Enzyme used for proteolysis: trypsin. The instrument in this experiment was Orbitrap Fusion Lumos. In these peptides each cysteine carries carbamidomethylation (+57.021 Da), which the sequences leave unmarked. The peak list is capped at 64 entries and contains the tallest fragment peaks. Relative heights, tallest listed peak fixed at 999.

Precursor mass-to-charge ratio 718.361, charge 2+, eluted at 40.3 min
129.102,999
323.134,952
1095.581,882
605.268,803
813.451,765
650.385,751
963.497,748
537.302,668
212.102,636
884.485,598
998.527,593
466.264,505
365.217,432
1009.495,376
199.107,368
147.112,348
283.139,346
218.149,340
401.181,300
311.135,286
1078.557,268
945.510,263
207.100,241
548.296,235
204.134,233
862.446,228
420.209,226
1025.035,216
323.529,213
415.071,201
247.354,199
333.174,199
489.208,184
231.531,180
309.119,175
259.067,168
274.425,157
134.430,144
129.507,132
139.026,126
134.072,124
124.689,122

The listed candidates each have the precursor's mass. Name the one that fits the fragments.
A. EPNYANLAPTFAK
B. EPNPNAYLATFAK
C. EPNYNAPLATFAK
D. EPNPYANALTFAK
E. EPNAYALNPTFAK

Which one? B, EPNPNAYLATFAK. Totals of matched b and y ions: 6 for A, 11 for B, 8 for C, 8 for D and 6 for E.

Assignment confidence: almost certain, 99%
What each peak is:
129.10  y1-H2O
147.11  y1
199.11  a2
212.10  int(PN)
218.15  y2
283.14  int(PNA)
323.13  b3-H2O
365.22  y3
466.26  y4
537.30  y5
548.30  y10++
605.27  b6-H2O
650.39  y6
813.45  y7
884.49  y8
998.53  y9
1078.56  y10-NH3
1095.58  y10